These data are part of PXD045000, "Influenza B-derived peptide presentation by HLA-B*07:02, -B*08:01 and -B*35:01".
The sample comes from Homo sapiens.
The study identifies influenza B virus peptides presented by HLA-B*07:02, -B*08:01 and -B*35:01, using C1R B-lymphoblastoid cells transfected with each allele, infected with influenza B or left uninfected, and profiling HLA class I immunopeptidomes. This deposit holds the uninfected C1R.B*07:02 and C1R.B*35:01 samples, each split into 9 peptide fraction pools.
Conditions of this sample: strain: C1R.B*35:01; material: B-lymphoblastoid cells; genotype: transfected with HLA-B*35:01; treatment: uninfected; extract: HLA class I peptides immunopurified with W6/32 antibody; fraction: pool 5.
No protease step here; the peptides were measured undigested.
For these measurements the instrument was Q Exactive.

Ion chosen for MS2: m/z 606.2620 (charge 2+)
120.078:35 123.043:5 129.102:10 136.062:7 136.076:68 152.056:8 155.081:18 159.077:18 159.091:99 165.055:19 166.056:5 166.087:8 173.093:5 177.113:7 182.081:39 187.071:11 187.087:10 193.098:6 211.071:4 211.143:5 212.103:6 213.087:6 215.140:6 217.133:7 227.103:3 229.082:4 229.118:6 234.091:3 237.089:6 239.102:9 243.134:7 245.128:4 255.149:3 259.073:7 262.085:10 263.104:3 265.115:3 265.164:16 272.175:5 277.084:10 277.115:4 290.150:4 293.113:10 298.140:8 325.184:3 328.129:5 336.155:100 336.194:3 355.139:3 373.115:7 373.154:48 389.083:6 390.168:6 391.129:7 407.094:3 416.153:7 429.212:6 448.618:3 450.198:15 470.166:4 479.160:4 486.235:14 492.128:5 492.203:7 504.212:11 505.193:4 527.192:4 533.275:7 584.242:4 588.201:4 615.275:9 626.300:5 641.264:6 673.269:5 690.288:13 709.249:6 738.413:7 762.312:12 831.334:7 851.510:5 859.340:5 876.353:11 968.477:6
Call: DAWLEM[+15.9949]NPGY, near certain
Modifications: oxidation on M6 | Monoisotopic mass: 1210.4965 Da | Error: +10.7 ppm | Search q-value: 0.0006
Assigned peaks:
| m/z | ion |
|---|---|
| 136.076 | immonium Y |
| 155.081 | internal-PG |
| 159.077 | a2 |
| 159.091 | immonium W |
| 182.081 | y1 |
| 187.071 | b2 |
| 212.103 | internal-NP |
| 215.140 | internal-LE-CO |
| 234.091 | internal-M[+15.9949]N-CO |
| 239.102 | y2 |
| 243.134 | internal-LE |
| 259.073 | internal-EM[+15.9949]-H2O |
| 262.085 | internal-M[+15.9949]N |
| 277.084 | internal-EM[+15.9949] |
| 336.155 | y3 |
| 355.139 | b3-H2O |
| 373.115 | internal-EM[+15.9949]N-H2O |
| 373.154 | b3 |
| 390.168 | internal-LEM[+15.9949] |
| 391.129 | internal-EM[+15.9949]N |
| 429.212 | internal-WLE |
| 450.198 | y4 |
| 486.235 | b4 |
| 504.212 | internal-LEM[+15.9949]N |
| 615.275 | b5 |
| 709.249 | y6-NH3 |
| 762.312 | b6 |
| 876.353 | b7 |